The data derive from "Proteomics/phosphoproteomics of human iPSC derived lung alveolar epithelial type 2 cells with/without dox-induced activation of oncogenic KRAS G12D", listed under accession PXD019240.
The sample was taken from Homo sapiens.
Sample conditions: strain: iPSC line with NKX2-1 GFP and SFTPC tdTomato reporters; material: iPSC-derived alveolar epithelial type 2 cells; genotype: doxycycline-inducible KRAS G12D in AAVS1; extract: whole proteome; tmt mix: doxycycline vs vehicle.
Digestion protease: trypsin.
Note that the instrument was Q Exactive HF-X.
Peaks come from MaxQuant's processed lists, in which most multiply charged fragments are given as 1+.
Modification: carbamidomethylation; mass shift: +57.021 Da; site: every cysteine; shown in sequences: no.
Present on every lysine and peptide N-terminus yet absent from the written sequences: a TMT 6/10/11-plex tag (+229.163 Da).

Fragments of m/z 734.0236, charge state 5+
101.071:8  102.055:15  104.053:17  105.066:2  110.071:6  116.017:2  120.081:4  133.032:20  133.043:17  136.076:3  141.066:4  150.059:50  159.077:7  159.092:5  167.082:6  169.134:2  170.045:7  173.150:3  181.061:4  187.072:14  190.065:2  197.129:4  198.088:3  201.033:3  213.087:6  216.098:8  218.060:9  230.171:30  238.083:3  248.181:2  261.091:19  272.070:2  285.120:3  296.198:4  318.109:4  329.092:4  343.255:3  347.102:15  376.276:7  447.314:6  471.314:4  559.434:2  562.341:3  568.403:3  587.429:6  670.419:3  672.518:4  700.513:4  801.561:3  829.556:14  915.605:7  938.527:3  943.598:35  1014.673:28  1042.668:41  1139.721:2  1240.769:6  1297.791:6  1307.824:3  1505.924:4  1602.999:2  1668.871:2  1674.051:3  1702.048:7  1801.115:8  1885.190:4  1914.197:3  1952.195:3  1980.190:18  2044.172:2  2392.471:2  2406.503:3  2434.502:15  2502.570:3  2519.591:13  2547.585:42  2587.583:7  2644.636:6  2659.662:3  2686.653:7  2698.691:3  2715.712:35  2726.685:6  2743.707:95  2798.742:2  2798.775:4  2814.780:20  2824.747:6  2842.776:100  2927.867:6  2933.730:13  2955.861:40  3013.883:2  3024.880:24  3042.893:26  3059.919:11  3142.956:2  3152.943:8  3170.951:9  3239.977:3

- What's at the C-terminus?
  M = methionine.

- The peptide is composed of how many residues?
  Peptide length = 25 residues.

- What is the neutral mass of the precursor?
  Evaluating 5 × (m/z − 1.00728) gives 3665.082 Da.

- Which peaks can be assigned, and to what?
  y1 +M 150.059
y14 2044.172
b1 +K 587.429
b2 +I 700.513
b3 +E 829.556
b4 +N 943.598
b5 +V 1042.668
b6 +P 1139.721
b7 +T 1240.769
b8 +G 1297.791
b12 1980.190
b14 +PK 2434.502
b15 +L 2547.585
b16 +P 2644.636
b17 +V 2743.707
b18 +V 2842.776
b19 +I 2955.861
b20 +S 3042.893
b21 +Q 3170.951
y2-H2O 261.091
y3-H2O 318.109
b17-NH3 2726.685
b18-H2O 2824.747
b20-H2O 3024.880
b21-H2O 3152.943
a1 559.434
a2 672.518
a3 801.561
a4 915.605
a5 1014.673
a12 1952.195
a14 2406.503
a15 2519.591
a17 2715.712
a18 2814.780
a19 2927.867
a21 3142.956
int TG-H2O 141.066
int TG 159.077
int VP-CO 169.134
int GE 187.072
int CG-CO 190.065
int VP 197.129
int SQ-H2O 198.088
int SQ 216.098
int CG 218.060
int PVV 296.198
int CGE-H2O 329.092
int CGE 347.102
int PKL 568.403
Q immonium 101.071
E immonium 102.055
M immonium 104.053
C(cam) immonium 133.043
whole tag 230.171

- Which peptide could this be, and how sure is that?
  KIENVPTGPNNKPKLPVVISQCGEM (confidence 99%)

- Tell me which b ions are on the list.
  b1, b2, b3, b4, b5, b6, b7, b8, b12, b14, b15, b16, b17, b18, b19, b20 and b21.

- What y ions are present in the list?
  y1 and y14.